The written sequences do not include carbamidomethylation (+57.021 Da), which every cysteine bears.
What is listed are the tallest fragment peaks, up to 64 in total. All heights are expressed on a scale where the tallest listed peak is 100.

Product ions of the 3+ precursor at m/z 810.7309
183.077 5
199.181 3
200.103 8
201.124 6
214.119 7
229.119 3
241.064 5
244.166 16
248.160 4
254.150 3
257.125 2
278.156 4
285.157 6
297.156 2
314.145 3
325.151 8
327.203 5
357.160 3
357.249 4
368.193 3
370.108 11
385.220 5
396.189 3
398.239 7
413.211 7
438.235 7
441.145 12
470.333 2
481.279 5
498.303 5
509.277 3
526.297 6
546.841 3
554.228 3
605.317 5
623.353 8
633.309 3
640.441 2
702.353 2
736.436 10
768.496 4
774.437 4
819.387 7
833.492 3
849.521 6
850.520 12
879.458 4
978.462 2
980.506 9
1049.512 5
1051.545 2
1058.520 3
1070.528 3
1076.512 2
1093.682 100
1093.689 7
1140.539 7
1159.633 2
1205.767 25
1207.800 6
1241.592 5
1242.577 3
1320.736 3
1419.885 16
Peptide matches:
1) CPVLYWLSGLTCTEQNFITK 90%
Chemical formula: C110H168N26O32S2
Calculated mass: 2429.1759 Da
Mass error: -2.1 ppm
Share of listed intensity explained: 10%
Bond coverage: 8 of 19
Species: Danio rerio
Precursor neutral mass: 2429.171 Da
Residues whose order the peaks leave open: C1-V3, L4-Y5, L7-L10, E14-I18, T19-K20
Explained peaks:
183.077 5 ?
199.181 3 ?
200.103 8 ?
201.124 6 ?
214.119 7 ?
229.119 3 ?
241.064 5 ?
244.166 16 ?
248.160 4 y2
254.150 3 ?
257.125 2 ?
278.156 4 ?
285.157 6 ?
297.156 2 ?
314.145 3 ?
325.151 8 ?
327.203 5 ?
357.160 3 b3
357.249 4 ?
368.193 3 ?
370.108 11 ?
385.220 5 ?
396.189 3 ?
398.239 7 ?
413.211 7 ?
438.235 7 ?
441.145 12 ?
470.333 2 ?
481.279 5 ?
498.303 5 ?
509.277 3 ?
526.297 6 ?
546.841 3 ?
554.228 3 ?
605.317 5 ?
623.353 8 ?
633.309 3 b5
640.441 2 ?
702.353 2 ?
736.436 10 ?
768.496 4 ?
774.437 4 ?
819.387 7 b6
833.492 3 ?
849.521 6 ?
850.520 12 ?
879.458 4 y7
978.462 2 ?
980.506 9 y8
1049.512 5 ?
1051.545 2 ?
1058.520 3 b9-H2O
1070.528 3 ?
1076.512 2 ?
1093.682 100 ?
1093.689 7 ?
1140.539 7 y9
1159.633 2 ?
1205.767 25 ?
1207.800 6 ?
1241.592 5 y10
1242.577 3 ?
1320.736 3 ?
1419.885 16 ?

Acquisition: Organism(s): Danio rerio. The study asks how Notch signaling affects bone regeneration after mandibular injury in zebrafish, using pharmacological Notch inhibition and conditional transgenic Notch stimulation. Proteomics of the regenerating mandible tissue was used to examine how Notch shapes the metabolic landscape of the callus. Peptides were generated by digestion with trypsin. Data acquired on Q Exactive HF. Where isotope peaks gave a fragment's charge, it was converted to its singly charged m/z.